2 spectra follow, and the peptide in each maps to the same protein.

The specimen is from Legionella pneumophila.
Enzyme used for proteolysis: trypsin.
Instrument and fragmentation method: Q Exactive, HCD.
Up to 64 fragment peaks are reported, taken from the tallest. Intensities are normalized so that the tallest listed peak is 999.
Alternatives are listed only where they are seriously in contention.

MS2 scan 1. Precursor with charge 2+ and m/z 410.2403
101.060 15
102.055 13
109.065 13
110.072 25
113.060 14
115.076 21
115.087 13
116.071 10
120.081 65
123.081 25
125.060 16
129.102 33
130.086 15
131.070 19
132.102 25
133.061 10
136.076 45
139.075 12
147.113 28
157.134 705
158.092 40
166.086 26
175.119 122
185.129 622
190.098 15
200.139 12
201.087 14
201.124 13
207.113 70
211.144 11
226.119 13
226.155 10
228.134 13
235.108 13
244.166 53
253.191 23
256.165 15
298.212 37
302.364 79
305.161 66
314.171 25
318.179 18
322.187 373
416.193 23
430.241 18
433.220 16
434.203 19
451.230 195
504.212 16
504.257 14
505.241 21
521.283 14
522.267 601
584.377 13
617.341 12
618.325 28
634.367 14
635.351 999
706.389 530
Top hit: LALAQ(deam)FR - very high
Labelled peaks:
175.119  y1
322.187  y2
451.230  y3
522.267  y4
635.351  y5
318.179  y5++
706.389  y6
185.129  b2
298.212  b3
158.092  y1-NH3
305.161  y2-NH3
433.220  y3-H2O
434.203  y3-NH3
504.257  y4-H2O
505.241  y4-NH3
618.325  y5-NH3
157.134  a2
201.087  internal-AQ(deam)
256.165  internal-ALA
314.171  internal-LAQ(deam)
120.081  F immonium

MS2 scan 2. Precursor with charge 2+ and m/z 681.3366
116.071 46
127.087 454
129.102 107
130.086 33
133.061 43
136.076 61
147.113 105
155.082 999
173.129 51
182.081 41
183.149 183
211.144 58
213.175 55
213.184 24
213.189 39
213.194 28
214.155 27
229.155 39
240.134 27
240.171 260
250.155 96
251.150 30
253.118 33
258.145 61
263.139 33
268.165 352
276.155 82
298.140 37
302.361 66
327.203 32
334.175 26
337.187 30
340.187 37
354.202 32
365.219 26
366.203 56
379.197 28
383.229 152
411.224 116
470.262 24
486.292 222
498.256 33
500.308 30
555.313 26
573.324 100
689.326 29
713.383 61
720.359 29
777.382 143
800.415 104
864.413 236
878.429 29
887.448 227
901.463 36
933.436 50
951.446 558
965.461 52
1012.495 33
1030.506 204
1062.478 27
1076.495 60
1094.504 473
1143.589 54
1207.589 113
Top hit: GPIE(me)SSGM(ox)SPIEK - high
Labelled peaks:
147.113  y1
276.155  y2
486.292  y4
573.324  y5
720.359  y6
777.382  y7
864.413  y8
951.446  y9
1094.504  y10
1207.589  y11
155.082  b2
268.165  b3
411.224  b4
498.256  b5
129.102  y1-H2O
130.086  y1-NH3
258.145  y2-H2O
555.313  y5-H2O
713.383  y7-CH4SO
800.415  y8-CH4SO
887.448  y9-CH4SO
933.436  y9-H2O
1030.506  y10-CH4SO
1076.495  y10-H2O
1143.589  y11-CH4SO
250.155  b3-H2O
127.087  a2
240.171  a3
383.229  a4
470.262  a5
183.149  internal-PI-CO
211.144  internal-PI
340.187  internal-PIE
354.202  internal-PIE(me)

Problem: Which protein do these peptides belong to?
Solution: ATP synthase subunit alpha 2 (atpA2, Q5ZR99).

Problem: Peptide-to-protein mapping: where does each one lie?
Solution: GPIESSGMSPIEK (123-135), LALAQFR (399-405).

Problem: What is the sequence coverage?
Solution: 20 out of 517 residues (4%).